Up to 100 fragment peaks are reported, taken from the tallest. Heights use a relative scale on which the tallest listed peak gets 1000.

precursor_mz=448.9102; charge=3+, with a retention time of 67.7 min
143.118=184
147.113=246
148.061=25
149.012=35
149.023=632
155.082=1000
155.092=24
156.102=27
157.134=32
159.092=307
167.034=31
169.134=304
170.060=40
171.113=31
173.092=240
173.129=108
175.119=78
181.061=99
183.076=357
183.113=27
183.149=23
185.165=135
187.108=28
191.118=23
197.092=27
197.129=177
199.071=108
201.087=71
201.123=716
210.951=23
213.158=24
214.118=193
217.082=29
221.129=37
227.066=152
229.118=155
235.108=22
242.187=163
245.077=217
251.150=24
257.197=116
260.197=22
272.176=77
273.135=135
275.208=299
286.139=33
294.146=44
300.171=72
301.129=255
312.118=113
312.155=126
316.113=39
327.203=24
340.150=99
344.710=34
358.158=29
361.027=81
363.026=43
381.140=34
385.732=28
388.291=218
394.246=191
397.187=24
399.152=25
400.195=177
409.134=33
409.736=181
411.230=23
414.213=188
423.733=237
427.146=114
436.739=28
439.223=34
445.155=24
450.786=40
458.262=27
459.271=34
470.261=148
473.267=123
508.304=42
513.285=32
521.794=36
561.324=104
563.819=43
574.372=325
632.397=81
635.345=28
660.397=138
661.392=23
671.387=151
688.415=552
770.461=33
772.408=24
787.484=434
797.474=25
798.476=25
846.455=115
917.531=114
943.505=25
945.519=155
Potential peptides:
* EAEDIVNWLKK	0.99
Calculated mass: 1343.7085 Da | Precursor error: +0.2 ppm | Intensity explained: 37% | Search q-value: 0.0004 | Protein: Protein disulfide-isomerase (P4HB, A0A9L0RNA6) | Protein positions: 155-165 | Protein's organism: Equus caballus | Observed mass: 1343.709 Da | Stretches of unproven order: E1-A2
Fragment ions: 147.113 y1; 159.092 immonium W; 173.092 a2; 183.076 b2-H2O; 201.087 b2; 257.197 y2-H2O; 275.208 y2; 312.118 b3-H2O; 316.113 internal-AED; 327.203 internal-IVN; 340.150 internal-EDI-H2O; 344.710 y5++; 358.158 internal-EDI; 385.732 y6-NH3++; 388.291 y3; 394.246 y6++; 400.195 internal-VNW; 414.213 internal-NWL; 427.146 b4-H2O; 445.155 b4; 450.786 y7++; 508.304 y8++; 513.285 internal-IVNW; 563.819 y9-H2O++; 574.372 y4; 671.387 y5-NH3; 688.415 y5; 770.461 y6-NH3; 787.484 y6

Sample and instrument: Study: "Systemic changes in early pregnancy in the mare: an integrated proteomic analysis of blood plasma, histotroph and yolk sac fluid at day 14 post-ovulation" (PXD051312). Sample species: Equus caballus. Enzyme used for proteolysis: trypsin. Method used for fragmentation: HCD.